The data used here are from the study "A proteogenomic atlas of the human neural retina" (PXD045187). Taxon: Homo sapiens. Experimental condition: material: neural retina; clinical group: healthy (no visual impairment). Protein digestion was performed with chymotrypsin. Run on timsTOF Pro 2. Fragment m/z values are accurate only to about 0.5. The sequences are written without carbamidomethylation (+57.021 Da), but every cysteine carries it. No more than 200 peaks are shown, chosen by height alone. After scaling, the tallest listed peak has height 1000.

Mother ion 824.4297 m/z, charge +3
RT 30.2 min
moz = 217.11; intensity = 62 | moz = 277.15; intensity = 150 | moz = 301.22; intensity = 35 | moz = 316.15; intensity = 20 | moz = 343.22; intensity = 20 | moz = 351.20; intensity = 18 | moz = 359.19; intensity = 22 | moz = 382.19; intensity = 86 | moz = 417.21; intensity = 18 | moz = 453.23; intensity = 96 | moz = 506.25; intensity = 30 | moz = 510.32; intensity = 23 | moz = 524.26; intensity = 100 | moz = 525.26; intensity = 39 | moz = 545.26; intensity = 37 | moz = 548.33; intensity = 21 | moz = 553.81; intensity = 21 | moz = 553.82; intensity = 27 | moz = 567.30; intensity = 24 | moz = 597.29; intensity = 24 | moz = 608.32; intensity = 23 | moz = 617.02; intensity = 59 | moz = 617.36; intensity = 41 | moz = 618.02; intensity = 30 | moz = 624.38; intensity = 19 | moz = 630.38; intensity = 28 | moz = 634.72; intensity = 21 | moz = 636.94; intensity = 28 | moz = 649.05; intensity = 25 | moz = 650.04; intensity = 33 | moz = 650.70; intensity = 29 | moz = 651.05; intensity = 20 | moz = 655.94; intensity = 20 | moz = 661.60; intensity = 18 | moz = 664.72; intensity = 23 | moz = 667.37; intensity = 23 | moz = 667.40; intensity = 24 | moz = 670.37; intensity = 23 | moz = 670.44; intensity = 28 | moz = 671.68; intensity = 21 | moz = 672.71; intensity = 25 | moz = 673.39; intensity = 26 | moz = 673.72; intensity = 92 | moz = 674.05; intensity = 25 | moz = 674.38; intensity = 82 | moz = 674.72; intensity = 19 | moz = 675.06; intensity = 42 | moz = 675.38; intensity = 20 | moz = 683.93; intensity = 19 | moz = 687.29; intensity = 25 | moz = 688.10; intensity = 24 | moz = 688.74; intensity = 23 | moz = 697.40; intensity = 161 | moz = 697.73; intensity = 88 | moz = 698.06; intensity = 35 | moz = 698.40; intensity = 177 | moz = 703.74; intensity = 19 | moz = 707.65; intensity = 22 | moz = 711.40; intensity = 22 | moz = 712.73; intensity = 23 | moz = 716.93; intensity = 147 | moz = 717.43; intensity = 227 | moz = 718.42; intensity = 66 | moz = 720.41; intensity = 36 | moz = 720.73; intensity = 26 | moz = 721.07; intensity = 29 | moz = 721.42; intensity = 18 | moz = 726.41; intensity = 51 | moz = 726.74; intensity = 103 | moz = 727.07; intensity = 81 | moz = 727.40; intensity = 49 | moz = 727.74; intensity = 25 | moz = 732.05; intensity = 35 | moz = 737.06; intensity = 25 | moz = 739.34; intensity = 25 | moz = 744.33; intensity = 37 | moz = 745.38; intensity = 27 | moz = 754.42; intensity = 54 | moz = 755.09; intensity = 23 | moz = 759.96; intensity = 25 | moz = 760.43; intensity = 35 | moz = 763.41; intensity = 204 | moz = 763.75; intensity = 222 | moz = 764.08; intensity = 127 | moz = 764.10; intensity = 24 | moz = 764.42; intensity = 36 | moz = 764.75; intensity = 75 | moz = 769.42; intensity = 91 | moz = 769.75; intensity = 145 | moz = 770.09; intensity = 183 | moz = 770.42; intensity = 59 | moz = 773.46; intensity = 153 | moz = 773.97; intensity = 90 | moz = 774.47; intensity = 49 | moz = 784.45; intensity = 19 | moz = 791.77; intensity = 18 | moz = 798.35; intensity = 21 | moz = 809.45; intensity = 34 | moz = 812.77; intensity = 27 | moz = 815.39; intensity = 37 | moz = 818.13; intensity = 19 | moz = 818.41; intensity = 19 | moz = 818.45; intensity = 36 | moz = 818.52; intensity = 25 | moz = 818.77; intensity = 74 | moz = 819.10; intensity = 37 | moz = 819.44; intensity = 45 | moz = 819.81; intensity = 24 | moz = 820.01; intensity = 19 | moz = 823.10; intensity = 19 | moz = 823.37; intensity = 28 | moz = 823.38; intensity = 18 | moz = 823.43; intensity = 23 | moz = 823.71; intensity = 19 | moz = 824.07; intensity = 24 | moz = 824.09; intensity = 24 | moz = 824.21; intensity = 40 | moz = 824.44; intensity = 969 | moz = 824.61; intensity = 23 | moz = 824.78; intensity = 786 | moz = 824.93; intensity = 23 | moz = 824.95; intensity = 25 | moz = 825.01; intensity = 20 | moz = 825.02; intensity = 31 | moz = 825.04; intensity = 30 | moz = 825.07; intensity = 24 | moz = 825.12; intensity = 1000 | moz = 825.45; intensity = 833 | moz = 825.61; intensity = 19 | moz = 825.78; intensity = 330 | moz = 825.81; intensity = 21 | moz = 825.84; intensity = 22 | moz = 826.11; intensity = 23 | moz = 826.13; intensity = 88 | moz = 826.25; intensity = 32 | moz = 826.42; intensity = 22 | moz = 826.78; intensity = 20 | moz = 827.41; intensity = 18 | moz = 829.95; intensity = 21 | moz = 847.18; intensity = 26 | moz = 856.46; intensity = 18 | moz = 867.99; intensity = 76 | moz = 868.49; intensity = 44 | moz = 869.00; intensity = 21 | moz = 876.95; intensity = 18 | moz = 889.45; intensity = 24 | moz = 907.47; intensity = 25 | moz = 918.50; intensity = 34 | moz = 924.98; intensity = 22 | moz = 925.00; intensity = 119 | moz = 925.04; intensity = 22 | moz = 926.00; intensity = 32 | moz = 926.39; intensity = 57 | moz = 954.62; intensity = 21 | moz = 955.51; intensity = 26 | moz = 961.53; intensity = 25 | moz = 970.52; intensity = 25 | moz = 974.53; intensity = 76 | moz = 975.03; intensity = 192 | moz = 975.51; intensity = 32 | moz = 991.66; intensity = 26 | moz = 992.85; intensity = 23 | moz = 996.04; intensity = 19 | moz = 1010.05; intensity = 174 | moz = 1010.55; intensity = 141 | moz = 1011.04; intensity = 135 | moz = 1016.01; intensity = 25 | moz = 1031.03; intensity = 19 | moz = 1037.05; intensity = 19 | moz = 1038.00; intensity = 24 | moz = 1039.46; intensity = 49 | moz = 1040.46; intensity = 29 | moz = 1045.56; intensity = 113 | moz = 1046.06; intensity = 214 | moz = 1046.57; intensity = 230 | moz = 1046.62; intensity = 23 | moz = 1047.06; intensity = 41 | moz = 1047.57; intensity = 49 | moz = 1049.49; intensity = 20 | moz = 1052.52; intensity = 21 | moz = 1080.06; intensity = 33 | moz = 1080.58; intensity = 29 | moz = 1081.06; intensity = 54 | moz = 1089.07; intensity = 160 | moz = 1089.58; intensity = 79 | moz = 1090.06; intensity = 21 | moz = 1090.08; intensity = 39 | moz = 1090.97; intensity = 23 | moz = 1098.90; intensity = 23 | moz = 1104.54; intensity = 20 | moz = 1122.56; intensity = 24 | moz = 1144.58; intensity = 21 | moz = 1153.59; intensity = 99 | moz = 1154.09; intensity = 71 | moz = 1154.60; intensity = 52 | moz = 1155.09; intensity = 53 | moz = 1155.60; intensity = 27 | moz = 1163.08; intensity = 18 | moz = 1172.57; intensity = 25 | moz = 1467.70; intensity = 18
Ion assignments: b3 (301.22); y3 (382.19); y4 (453.23); y5 (524.26); y5 iso1 (525.26); b13++ (667.40); b7 (670.44); b21+++ (697.73); b14++ (716.93); b22+++ (726.74); b23+++ (769.75); b15++ (773.46); y15++ (791.77); prec-H2O+++ (818.77); b18++ (925.00); y9 (926.39); b19++ (974.53); b10 (991.66); b20++ (1010.05); y10 (1039.46); y10 iso1 (1040.46); b21++ (1046.06); b22++ (1089.07); b23++ (1153.59); y23-H2O++ (1163.08)
Likeliest peptide: KTAIGKAGYTDKVVIGMDVAASEF
ID confidence: high, 99%
Mods: none
Molecular formula: C110H179N27O35S
Error: -4.2 ppm
Matched intensity: 16%
Protein: Alpha-enolase (ENO1, P06733)
Protein positions: 228-251
Species: Homo sapiens
Measured neutral mass: 2470.267 Da
Stretches of unproven order: K1-A3, I4-A7, G8-Y9, D11-V13, G16-D18